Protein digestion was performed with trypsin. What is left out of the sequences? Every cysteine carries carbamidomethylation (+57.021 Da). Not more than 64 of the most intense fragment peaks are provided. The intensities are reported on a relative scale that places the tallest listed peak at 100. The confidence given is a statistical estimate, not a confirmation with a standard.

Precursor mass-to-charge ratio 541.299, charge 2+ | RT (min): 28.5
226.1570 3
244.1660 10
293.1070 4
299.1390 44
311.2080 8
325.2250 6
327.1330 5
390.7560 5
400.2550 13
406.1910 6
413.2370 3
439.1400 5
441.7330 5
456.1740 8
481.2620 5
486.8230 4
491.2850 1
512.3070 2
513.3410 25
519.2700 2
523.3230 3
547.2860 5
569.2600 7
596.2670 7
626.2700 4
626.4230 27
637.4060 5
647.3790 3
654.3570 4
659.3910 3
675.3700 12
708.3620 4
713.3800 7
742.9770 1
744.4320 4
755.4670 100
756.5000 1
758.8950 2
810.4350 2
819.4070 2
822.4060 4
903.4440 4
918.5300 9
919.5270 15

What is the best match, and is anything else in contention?
YYEILGVPK [99%]

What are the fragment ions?
244.1660 = y2 | 400.2550 = y4 | 513.3410 = y5 | 626.4230 = y6 | 755.4670 = y7 | 918.5300 = y8 | 327.1330 = b2 | 456.1740 = b3 | 569.2600 = b4 | 226.1570 = y2-H2O | 325.2250 = y3-H2O | 299.1390 = a2 | 413.2370 = int. EILG

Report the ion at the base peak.
The signal at m/z 755.4670 corresponds to y7, namely the last 7 residues (EILGVPK), charge 1+.

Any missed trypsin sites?
Zero.